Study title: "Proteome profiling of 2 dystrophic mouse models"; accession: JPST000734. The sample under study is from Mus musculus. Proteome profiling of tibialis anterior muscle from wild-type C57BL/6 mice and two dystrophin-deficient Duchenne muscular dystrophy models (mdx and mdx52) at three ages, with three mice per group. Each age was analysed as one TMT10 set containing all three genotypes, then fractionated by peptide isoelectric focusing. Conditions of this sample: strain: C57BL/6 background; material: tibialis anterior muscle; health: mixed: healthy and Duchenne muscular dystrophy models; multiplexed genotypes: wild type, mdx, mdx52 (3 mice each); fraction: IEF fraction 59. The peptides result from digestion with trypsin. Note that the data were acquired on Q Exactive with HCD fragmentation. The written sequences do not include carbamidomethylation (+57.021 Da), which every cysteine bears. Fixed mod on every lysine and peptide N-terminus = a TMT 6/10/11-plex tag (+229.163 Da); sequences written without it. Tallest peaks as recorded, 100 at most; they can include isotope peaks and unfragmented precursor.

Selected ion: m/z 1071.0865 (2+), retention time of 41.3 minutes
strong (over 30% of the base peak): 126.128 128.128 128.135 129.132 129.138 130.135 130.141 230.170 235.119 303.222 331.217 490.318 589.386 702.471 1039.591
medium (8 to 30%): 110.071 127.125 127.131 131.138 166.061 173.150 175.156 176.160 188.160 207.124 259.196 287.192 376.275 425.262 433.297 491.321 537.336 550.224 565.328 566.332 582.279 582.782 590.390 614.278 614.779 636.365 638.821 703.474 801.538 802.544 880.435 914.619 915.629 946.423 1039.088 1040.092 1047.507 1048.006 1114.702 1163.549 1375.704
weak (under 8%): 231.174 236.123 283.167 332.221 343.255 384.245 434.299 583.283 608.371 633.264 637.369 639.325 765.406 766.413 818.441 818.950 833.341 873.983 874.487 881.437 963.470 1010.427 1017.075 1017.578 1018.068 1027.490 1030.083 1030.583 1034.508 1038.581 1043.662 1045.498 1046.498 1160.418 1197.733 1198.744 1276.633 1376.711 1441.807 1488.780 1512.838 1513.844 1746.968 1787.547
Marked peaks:
| m/z | ion |
|---|---|
| 376.275 | y1 |
| 433.297 | y2 |
| 490.318 | y3 |
| 589.386 | y4 |
| 702.471 | y5 |
| 801.538 | y6 |
| 914.619 | y7 |
| 1043.662 | y8 |
| 1114.702 | y9 |
| 331.217 | b1 |
| 565.328 | b3 |
| 636.365 | b4 |
| 765.406 | b5 |
| 880.435 | b6 |
| 614.278 | b9²⁺ |
| 1197.733 | y10-CH4SO |
| 1441.807 | y12-CH4SO |
| 1488.780 | y12-NH3 |
| 1512.838 | y13-CH4SO |
| 963.470 | b7-CH4SO |
| 1034.508 | b8-CH4SO |
| 1163.549 | b9-CH4SO |
| 1276.633 | b10-CH4SO |
| 1375.704 | b11-CH4SO |
| 303.222 | a1 |
| 537.336 | a3 |
| 608.371 | a4 |
| 1039.088 | precursor-CH4SO²⁺ |
| 207.124 | internal-PH-CO |
| 235.119 | internal-PH |
| 550.224 | internal-PHAED |
| 110.071 | H immonium |
| 230.170 | intact tag |
| 126.128 | reporter ion |
| 127.125 | reporter ion |
| 127.131 | reporter ion |
| 128.128 | reporter ion |
| 128.135 | reporter ion |
| 129.132 | reporter ion |
| 129.138 | reporter ion |
| 130.135 | reporter ion |
| 130.141 | reporter ion |
| 131.138 | reporter ion |
| 231.174 | intact tag iso1 |
| 236.123 | internal-PH iso1 |
| 332.221 | b1 iso1 |
| 434.299 | y2 iso1 |
| 491.321 | y3 iso1 |
| 566.332 | b3 iso1 |
| 590.390 | y4 iso1 |
| 614.779 | b9²⁺ iso1 |
| 637.369 | b4 iso1 |
| 703.474 | y5 iso1 |
| 802.544 | y6 iso1 |
| 881.437 | b6 iso1 |
| 915.629 | y7 iso1 |
| 1039.591 | precursor-CH4SO²⁺ iso1 |
| 1040.092 | precursor-CH4SO²⁺ iso2 |
| 1198.744 | y10-CH4SO iso1 |
| 1376.711 | b11-CH4SO iso1 |
| 1513.844 | y13-CH4SO iso1 |
Putative peptide: TPHAEDM(+15.99)AELVIVGGK - confident, 99%
Mods: oxidation on M7; Calculated monoisotopic mass: 2140.1604 Da; Mass error: -0.9 ppm; Backbone bonds with an ion: 14 of 15